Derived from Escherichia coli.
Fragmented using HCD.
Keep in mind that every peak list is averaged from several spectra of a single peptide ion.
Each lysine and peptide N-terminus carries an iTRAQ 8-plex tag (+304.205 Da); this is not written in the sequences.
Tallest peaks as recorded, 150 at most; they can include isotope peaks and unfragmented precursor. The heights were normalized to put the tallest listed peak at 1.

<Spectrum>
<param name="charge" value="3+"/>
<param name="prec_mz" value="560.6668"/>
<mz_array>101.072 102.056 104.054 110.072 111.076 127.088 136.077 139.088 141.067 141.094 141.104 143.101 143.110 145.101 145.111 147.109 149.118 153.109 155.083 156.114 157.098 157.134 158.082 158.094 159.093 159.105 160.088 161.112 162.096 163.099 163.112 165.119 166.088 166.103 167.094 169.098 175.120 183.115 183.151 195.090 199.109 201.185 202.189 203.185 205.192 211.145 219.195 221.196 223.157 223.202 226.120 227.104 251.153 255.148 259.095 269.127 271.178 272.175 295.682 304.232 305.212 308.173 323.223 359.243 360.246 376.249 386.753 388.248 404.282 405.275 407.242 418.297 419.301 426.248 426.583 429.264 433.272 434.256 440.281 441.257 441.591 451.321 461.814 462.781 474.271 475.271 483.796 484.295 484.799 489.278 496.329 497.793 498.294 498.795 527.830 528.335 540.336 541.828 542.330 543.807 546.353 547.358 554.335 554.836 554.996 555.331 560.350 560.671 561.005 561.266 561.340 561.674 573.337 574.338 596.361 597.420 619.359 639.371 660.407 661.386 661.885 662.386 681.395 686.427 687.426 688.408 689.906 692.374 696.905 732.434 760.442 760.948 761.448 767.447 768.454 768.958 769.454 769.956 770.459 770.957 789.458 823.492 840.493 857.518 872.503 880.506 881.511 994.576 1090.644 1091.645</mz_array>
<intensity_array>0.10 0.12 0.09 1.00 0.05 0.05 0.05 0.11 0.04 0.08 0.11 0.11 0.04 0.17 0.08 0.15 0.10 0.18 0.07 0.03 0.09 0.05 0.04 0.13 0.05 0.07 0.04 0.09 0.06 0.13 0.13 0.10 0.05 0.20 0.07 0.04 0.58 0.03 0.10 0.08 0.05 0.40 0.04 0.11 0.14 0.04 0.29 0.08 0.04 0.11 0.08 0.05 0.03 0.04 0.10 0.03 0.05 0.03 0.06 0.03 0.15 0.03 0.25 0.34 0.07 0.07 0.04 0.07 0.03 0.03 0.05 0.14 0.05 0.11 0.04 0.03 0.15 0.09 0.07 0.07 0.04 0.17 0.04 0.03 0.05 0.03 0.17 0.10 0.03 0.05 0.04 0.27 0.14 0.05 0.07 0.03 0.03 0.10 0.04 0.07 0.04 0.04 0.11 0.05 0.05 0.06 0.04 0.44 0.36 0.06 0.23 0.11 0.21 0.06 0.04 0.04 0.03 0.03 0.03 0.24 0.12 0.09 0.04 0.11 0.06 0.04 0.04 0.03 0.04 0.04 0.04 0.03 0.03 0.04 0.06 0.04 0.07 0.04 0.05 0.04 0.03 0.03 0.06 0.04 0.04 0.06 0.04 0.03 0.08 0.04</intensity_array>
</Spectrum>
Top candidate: ERPIGHLVDALR
Probability correct: 0.99
Monoisotopic mass: 1678.9785 Da
Cleavages seen: 10 of 11
Source protein: 3-phosphoshikimate 1-carboxyvinyltransferase (aroA, P0A6D3)
Residues: 123-134
Species: Escherichia coli
Order not shown by the fragments: P3-I4
Peaks accounted for:
  102.056 E immonium
  110.072 H immonium
  111.076 H immonium 13C
  158.094 y(1)-NH3
  175.120 y(1)
  271.178 y(2)-NH3
  295.682 b(2)++
  305.212 intact tag
  308.173 internal IGH
  359.243 y(3)
  360.246 y(3) 13C
  407.242 internal GHLV
  429.264 b(5)++
  434.256 b(1)
  474.271 y(4)
  475.271 y(4) 13C
  489.278 b(6)-NH3++
  497.793 b(6)++
  498.294 b(6)++ 13C
  498.795 b(6)++ 13C2
  554.335 b(7)++
  554.836 b(7)++ 13C
  554.996 precursor-NH3+++
  555.331 y(5)-H2O
  560.671 precursor+++
  561.005 precursor+++ 13C
  561.340 precursor+++ 13C2
  561.674 precursor+++ 13C3
  573.337 y(5)
  574.338 y(5) 13C
  661.386 b(9)++
  661.885 b(9)++ 13C
  662.386 b(9)++ 13C2
  686.427 y(6)
  687.426 y(6) 13C
  696.905 b(10)++
  823.492 y(7)
  840.493 b(5)-NH3
  857.518 b(5)
  880.506 y(8)
  881.511 y(8) 13C
  994.576 b(6)
  1090.644 y(10)
  1091.645 y(10) 13C